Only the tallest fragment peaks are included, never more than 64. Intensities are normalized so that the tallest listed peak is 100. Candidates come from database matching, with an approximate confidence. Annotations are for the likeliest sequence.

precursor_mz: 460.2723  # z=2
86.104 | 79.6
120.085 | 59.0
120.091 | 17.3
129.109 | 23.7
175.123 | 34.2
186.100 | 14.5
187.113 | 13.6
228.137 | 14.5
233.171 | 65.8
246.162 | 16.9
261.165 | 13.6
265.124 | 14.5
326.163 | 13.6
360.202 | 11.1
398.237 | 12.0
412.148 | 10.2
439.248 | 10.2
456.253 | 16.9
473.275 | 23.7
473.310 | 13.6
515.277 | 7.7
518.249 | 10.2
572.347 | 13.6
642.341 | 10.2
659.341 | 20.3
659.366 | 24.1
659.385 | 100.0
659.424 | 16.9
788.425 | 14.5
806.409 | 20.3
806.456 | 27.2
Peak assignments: {"y1 +R": 175.123, "y2 +A": 246.162, "y3 +N": 360.202, "y4 +L": 473.275, "y5 +V": 572.347, "y6 +S": 659.385, "y7 +F": 806.456, "b2 +IF": 261.165, "y4-NH3": 456.253, "y6-NH3": 642.341, "y7-H2O": 788.425, "a2": 233.171, "int(SV)": 187.113, "int(LN)": 228.137, "int(VLNA)": 398.237, "imm F": 120.085}
Leading candidate: IFSVLNAR
Reliability: near certain
Calculated monoisotopic mass: 918.5287 Da; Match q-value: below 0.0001; Measured neutral mass: 918.530 Da; Order taken from the database: none

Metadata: Recorded for this sample: organism: Helicobacter pylori. The digesting enzyme was trypsin.